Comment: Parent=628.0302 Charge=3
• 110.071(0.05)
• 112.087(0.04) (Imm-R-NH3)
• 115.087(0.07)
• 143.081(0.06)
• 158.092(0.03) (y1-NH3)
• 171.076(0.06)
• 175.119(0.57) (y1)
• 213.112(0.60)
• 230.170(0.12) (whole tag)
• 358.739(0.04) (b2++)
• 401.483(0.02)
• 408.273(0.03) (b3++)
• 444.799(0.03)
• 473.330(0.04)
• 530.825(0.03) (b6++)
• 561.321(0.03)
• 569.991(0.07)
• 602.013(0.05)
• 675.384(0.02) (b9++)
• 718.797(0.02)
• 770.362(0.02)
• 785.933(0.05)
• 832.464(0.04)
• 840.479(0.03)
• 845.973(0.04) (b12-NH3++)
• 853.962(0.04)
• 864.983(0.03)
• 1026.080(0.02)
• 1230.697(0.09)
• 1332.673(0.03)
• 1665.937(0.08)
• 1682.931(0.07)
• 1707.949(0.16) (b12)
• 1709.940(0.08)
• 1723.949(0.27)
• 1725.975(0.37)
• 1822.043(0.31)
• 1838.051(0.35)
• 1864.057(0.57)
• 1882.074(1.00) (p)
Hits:
  (tmt)-EK(tmt)VTSGSTTTTRR - 90%
Error: +0.1 ppm
Matched intensity: 37%
Bond coverage: 5 of 12
Neutral mass: 1881.069 Da
Order not fixed by the main ion series: E1-K2, T4-G6, S7-T9, T10-R12

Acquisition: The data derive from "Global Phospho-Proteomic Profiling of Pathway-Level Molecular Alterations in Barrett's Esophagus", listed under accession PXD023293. Sample: Homo sapiens. Sample conditions: material: esophageal biopsy; multiplexed: Barrett's esophagus, paired adjacent normal and non-Barrett's control biopsies. The enzyme used for digestion was trypsin. Acquisition instrument: Q Exactive HF-X. Fragment m/z values are singly charged equivalents where a charge could be assigned, and as recorded otherwise.